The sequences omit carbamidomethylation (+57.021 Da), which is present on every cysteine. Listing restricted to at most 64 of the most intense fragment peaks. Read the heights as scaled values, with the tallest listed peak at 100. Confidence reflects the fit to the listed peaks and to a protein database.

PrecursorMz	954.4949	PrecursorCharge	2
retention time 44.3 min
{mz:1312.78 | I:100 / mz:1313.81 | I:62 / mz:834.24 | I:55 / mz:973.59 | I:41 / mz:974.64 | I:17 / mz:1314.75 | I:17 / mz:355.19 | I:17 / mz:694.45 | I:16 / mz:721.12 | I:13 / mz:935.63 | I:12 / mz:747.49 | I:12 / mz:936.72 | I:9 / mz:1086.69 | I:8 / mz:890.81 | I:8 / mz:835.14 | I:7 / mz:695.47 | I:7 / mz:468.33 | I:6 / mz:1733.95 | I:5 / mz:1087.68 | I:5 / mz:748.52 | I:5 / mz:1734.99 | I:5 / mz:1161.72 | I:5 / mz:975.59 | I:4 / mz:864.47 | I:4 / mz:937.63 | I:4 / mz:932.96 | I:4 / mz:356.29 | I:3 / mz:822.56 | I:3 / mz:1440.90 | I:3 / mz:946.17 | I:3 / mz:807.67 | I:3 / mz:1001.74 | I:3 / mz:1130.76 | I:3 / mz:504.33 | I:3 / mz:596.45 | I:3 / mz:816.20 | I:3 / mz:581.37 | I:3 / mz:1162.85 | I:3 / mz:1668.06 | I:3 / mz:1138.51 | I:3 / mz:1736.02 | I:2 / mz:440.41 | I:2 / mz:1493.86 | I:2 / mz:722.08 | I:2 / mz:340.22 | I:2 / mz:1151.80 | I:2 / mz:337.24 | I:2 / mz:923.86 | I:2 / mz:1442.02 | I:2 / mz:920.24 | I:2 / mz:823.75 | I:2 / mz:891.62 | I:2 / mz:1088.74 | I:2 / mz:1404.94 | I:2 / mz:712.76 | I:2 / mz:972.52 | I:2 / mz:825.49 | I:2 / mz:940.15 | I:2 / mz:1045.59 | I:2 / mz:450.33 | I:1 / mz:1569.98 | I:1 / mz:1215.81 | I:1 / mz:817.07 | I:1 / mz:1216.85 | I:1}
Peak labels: 1312.78: y11, 1313.81: y11 isotope, 834.24: y14++, 973.59: y8, 974.64: y8 isotope, 721.12: y12++, 935.63: b9, 747.49: y6, 936.72: b9 isotope, 1086.69: y9, 890.81: y15++, 468.33: b5, 1733.95: b16, 1087.68: y9 isotope, 748.52: y6 isotope, 1734.99: b16 isotope, 1161.72: b11, 822.56: b8, 1440.90: y12, 504.33: y4, 596.45: b6, 581.37: b11++, 1162.85: b11 isotope, 440.41: a5, 1442.02: y12 isotope, 823.75: b8 isotope, 450.33: b5-H2O
Putative IDs: {"AGLPEKPEIPEGWTIDR": 0.99}
Molecular formula: C86H134N22O27; Precursor error: -1.9 ppm; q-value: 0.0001; Taxon: Trypanosoma brucei

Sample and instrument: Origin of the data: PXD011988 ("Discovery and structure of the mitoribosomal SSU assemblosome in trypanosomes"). Sample: Trypanosoma brucei brucei TREU927. Recorded for this sample: strain: TREU927; material: affinity-purified mitoribosomal small subunit assembly intermediate. Digested with trypsin. Analysis was carried out on LTQ Orbitrap Elite. Fragment m/z values are accurate only to about 0.5.